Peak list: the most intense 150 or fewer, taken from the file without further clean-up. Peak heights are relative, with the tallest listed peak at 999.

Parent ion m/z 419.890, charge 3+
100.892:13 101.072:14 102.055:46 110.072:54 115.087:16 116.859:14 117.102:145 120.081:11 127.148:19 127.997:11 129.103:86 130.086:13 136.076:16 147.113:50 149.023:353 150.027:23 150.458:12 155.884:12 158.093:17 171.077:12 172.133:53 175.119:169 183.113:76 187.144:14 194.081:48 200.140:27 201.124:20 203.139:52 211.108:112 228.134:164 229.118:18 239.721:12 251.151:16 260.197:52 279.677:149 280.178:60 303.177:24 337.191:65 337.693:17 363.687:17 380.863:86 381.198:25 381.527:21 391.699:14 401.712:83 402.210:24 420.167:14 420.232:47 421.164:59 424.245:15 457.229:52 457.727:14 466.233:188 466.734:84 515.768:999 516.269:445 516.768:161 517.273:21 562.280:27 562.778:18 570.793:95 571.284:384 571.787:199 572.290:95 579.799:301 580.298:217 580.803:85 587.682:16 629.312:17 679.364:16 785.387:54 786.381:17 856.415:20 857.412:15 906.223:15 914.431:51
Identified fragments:
175.12 y1 +R
303.18 y2 +Q
279.68 y4^2 +RV
337.19 y5^2 +D
401.71 y6^2 +E
466.23 y7^2 +E
515.77 y8^2 +V
579.80 y9^2 +Q
228.13 b2 +VQ
856.42 b7
158.09 y1-NH3
785.39 y6-NH3
914.43 y7-NH3
457.23 y7-H2O^2
570.79 y9-H2O^2
571.28 y9-NH3^2
211.11 b2-NH3
200.14 a2
201.12 int VE-CO
229.12 int VE
101.07 imm. Q
102.06 imm. E
280.18 y4^2 13C
337.69 y5^2 13C
402.21 y6^2 13C
457.73 y7-H2O^2 13C
466.73 y7^2 13C
516.27 y8^2 13C
516.77 y8^2 13C2
517.27 y8^2 13C3
571.79 y9-NH3^2 13C
572.29 y9-NH3^2 13C2
580.30 y9^2 13C
580.80 y9^2 13C2
857.41 b7 13C
Peptide: VQVEEDRVQR
Posterior probability: 99%
Bonds covered: 9 of 9
Taxon: Homo sapiens
Precursor neutral mass: 1256.648 Da
Order not fixed by the main ion series: none

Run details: Source species: Homo sapiens. Sample conditions: strain: U2OS; extract: His10-SUMO-2 conjugate purification (denaturing). The proteins had been digested by trypsin. The peptide ions were fragmented by HCD.